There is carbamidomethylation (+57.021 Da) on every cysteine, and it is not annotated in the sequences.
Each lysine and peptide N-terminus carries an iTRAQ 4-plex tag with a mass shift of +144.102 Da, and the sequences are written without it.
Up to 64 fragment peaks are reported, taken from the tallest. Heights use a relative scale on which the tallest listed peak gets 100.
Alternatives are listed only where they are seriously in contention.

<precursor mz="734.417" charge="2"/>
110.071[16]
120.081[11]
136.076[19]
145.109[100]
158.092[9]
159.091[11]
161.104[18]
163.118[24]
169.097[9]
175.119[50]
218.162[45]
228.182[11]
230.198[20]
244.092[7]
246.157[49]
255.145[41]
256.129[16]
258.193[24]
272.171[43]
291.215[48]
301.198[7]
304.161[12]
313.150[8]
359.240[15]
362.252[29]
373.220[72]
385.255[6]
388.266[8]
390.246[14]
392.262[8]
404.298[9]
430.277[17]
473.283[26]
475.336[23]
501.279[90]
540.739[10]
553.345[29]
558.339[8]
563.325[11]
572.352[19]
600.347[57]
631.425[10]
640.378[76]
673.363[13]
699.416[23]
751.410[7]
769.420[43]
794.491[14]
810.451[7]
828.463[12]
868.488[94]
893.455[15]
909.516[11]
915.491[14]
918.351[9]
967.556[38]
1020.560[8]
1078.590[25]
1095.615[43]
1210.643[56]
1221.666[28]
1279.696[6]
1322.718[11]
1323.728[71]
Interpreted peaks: 145.109 cleaved tag, 158.092 y1-NH3, 169.097 PA internal, 175.119 y1, 230.198 a1, 244.092 DQ internal, 255.145 y2-NH3, 256.129 SPA internal, 258.193 b1, 272.171 y2, 373.220 b2, 385.255 y3, 473.283 a3, 501.279 b3, 553.345 y5, 572.352 a4, 600.347 b4, 640.378 y6, 699.416 b5, 751.410 y7-H2O, 769.420 y7, 810.451 b6-H2O, 828.463 b6, 868.488 y8, 915.491 b7, 967.556 y9, 1078.590 y10-NH3, 1095.615 y10, 1210.643 y11
Peptide: LDQVVESPAIPR
Match probability: 0.99
Modified residues: only the fixed ones; Elemental formula: C62[13C]3H110N17[15N]O20; From protein: Ankyrin-1 (Ank1, Q02357); Position in protein: 846-857; Taxon: Mus musculus

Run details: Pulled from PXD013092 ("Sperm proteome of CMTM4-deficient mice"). Source organism: Mus musculus. Recorded for this sample: material: sperm; itraq mix: Cmtm4 knockout and wild type. The digest was prepared with trypsin. The experiment used Q Exactive as its mass spectrometer.